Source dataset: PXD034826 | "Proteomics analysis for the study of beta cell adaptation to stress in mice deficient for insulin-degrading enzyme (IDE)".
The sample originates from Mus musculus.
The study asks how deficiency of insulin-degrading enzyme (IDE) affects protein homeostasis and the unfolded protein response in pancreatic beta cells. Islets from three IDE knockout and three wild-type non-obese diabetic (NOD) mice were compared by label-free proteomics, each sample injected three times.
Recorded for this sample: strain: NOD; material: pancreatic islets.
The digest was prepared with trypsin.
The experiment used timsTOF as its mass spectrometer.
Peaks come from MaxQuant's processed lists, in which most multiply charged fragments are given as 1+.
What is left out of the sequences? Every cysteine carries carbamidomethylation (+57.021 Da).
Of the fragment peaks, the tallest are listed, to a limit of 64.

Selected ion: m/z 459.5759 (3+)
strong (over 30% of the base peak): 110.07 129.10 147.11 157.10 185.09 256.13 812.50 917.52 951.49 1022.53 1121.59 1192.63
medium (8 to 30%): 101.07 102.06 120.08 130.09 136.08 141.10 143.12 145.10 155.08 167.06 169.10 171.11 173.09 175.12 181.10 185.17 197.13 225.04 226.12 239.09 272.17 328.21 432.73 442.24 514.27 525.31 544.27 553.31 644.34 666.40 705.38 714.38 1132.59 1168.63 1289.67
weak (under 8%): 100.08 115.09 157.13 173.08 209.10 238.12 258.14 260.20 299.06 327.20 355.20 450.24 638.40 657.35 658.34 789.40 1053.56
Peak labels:
175.12: y1+
514.27: y6+
432.73: y9++
951.49: y10+
1022.53: y11+
1121.59: y12+
1192.63: y13+
1289.67: y14+
185.09: b2+
256.13: b3+
355.20: b4+
238.12: b3-H2O+
157.10: a2+
327.20: a4+
226.12: internal-PGA
258.14: internal-VAS
110.07: H immonium
Best candidate: SPAVASGHRPGAGGR
Conf.: 99%
Formula: C56H93N23O18
Theoretical neutral mass: 1375.7069 Da
Matched intensity: 40%
From protein: Intracellular hyaluronan-binding protein 4 (Habp4, Q9JKS5)
Residues: 74-88
Protein's organism: Mus musculus
Precursor neutral mass: 1375.706 Da